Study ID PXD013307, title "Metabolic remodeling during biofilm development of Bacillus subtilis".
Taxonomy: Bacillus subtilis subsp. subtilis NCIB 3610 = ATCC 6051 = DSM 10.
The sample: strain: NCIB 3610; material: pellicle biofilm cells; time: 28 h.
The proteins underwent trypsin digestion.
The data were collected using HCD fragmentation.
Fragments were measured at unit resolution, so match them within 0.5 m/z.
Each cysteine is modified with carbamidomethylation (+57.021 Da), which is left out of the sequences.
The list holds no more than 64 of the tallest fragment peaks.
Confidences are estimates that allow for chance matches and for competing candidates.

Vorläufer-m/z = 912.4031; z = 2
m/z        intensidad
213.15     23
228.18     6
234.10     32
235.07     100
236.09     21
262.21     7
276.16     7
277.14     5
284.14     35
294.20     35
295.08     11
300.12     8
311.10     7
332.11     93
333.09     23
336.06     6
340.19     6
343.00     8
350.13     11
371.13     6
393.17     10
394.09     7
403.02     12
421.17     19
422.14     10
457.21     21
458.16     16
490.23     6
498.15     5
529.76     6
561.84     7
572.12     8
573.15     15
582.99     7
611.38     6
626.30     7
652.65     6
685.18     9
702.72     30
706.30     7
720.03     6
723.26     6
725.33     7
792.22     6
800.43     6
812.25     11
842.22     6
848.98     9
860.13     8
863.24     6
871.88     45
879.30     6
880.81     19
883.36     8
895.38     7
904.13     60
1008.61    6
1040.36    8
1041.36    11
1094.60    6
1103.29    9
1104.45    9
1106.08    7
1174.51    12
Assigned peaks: 294.20 (y(2) +FK), 457.21 (y(3) +Y), 572.12 (y(4) +D), 1104.45 (y(9)), 702.72 (y(12)^2+ +PSD), 235.07 (b(2) +HP), 350.13 (b(3) +D), 421.17 (b(4) +A), 276.16 (y(2)-H2O), 332.11 (b(3)-H2O), 403.02 (b(4)-H2O), 393.17 (a(4)), 490.23 (a(5))
Putative peptide: HPDAPSDASM[Oxidation]NLDYFK
Estimated confidence: 0.99
Molecular formula: C79H114N20O28S
Theoretical neutral mass: 1822.7832 Da
Precursor error: +4.6 ppm
Intensity explained: 38%
Backbone bonds with an ion: 7 of 15
Source protein: N-acetyl-S-(2-succino)cysteine monooxygenase (scmK, P54950)
Location: 26-41
Observed mass: 1822.792 Da
Order taken from the database: H1-P2, P5-D7, A8-L12, F15-K16